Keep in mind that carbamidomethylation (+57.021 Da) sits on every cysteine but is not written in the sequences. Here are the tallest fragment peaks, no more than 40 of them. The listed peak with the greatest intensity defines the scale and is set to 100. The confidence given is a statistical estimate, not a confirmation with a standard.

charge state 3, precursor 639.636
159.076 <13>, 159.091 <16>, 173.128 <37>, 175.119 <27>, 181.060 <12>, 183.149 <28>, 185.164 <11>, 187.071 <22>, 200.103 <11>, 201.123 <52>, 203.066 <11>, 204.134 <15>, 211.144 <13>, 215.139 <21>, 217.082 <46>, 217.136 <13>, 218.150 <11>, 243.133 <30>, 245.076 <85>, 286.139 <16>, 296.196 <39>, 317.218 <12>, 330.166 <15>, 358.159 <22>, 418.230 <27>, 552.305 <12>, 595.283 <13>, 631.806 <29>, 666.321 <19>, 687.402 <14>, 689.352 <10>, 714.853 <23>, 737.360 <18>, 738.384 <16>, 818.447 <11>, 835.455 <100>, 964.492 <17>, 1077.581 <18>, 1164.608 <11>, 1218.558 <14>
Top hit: DEIMPLEEEYHAEIAK
Posterior probability: 90%
Calculated mass: 1915.8873 Da
Share of listed intensity explained: 31%
Cleavages seen: 6 of 15
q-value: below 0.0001
Protein: Acyl-CoA dehydrogenase family protein (SPO0879, Q5LV23)
Location: 24-39
Observed mass: 1915.886 Da
Ion assignments:
245.076,b(2)
201.123,y(2)-NH3
217.082,a(2)
714.853,y(12)²⁺
358.159,b(3)
666.321,y(11)²⁺
330.166,a(3)
1218.558,y(10)
218.150,y(2)

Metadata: The study covers Alteromonas macleodii and Ruegeria pomeroyi DSS-3. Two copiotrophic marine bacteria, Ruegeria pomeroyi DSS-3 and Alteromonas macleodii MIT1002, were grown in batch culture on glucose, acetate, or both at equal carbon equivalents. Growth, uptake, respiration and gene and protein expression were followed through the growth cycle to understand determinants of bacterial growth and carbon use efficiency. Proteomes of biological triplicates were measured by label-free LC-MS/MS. Protein cleavage by trypsin. Recorded on Orbitrap Fusion.